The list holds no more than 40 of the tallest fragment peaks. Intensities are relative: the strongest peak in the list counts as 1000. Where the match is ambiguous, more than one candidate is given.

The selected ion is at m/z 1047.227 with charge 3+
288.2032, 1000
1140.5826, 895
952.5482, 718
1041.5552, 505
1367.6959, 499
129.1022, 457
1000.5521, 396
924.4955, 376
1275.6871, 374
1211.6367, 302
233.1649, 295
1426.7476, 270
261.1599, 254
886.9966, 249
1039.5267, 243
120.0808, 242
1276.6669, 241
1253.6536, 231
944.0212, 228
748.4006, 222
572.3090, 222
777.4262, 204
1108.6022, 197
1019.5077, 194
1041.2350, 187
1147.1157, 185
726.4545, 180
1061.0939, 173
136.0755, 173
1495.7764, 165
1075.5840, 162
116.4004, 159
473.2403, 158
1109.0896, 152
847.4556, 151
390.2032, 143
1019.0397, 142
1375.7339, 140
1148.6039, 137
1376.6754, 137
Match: FLETVKEGDKVEGIVKNITDFGAFVDLR - toss-up, 50%; FLETVKEGDKVEGLVKNITDFGAFVDLR - toss-up, 50%
These differ only by I and L, which have the same mass.
Matched peaks for the first candidate: imm F 120.0808 | a2 233.1649 | b2 261.1599 | y2 288.2032 | b3 390.2032 | b4-H2O 473.2403 | b5-H2O 572.3090 | y13^2 748.4006 | y7 777.4262 | b7 847.4556 | b16^2 886.9966 | y8 924.4955 | b17^2 944.0212 | b18^2 1000.5521 | b9 1019.5077 | y9 1039.5267 | prec-H2O^3 1041.2350 | prec-NH3^3 1041.5552 | y19^2 1061.0939 | b20^2 1108.6022 | y10 1140.5826 | y21^2 1147.1157 | y22^2 1211.6367 | y11 1253.6536 | y23^2 1275.6871 | y12 1367.6959 | b26^2 1426.7476 | y13 1495.7764

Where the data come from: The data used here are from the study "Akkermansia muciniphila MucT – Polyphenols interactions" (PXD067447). The sample material stems from Akkermansia muciniphila ATCC BAA-835. Sample details: strain: MucT (ATCC BAA-835); material: cells; medium: basal medium; treatment: vehicle control; time: 12 h. Proteins were subjected to digestion with trypsin. Instrument: Orbitrap Exploris 480, HCD.